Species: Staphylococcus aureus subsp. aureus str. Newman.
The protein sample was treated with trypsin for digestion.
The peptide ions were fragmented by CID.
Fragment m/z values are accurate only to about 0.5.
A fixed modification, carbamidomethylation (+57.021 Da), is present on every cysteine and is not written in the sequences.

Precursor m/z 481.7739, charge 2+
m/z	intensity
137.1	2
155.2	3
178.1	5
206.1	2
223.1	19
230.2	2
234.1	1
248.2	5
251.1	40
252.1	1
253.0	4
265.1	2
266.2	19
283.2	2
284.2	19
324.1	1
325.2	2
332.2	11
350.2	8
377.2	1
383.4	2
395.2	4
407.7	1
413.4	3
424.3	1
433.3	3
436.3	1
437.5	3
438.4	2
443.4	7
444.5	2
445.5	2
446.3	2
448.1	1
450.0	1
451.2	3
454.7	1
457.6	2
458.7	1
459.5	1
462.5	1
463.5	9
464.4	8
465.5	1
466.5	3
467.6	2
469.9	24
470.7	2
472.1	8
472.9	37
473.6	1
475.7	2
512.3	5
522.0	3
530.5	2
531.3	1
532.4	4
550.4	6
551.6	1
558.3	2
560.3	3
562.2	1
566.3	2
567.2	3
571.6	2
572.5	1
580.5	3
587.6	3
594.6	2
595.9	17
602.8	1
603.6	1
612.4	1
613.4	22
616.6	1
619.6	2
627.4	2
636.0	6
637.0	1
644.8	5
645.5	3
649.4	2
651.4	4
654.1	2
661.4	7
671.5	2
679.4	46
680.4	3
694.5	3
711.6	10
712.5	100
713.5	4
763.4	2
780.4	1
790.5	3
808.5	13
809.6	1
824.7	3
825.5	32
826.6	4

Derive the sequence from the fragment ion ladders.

Precursor m/z = 481.7739, charge = 2+, neutral mass = 961.533 Da.

The y-ion series, read from the C-terminus, with a start of 19.018 (water plus a proton):
y? 155.2: +136.2 = an unread stretch
y? 284.2: +129.0 = E
y? 512.3: +228.1 = perhaps D + L/I, or E + V, or M + P, or N + N (order unknown)
y? 613.4: +101.1 = T
y? 712.5: +99.1 = V
y? 825.5: +113.0 = L/I
Between the last y ion and the whole peptide (MH+): 137.0 = H

b series, N-terminal residue first, counted from a proton (1.007):
b2 251.1: +250.1 = perhaps H + L/I, or S + Y (order unknown)
b3 350.2: +99.1 = V
b4 451.2: +101.0 = T
b5 550.4: +99.2 = V
b6 679.4: +129.0 = E
b7 808.5: +129.1 = E
From the last b ion to the whole peptide (MH+, less water): 136.0 = an unread stretch

Putting the steps together: HLVTVEE<136.2>. This is not a full sequence. Leu and Ile weigh the same, so both are written L.

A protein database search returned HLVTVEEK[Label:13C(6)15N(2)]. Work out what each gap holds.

K[Label:13C(6)15N(2)] weighs 136.109, for the gap of 136.2.
Calculated mass 961.532 Da; observed 961.533 Da.

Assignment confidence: 0.99
Explained peaks:
155.2	y1
223.1	a2
251.1	b2
266.2	y2-H2O
284.2	y2
332.2	b3-H2O
350.2	b3
433.3	b4-H2O
451.2	b4
472.9	prec-H2O 2+
512.3	y4
532.4	b5-H2O
550.4	b5
613.4	y5
651.4	a6
661.4	b6-H2O
679.4	b6
680.4	b6 M+1
694.5	y6-H2O
712.5	y6
713.5	y6 M+1
790.5	b7-H2O
808.5	b7
809.6	b7 M+1
825.5	y7
826.6	y7 M+1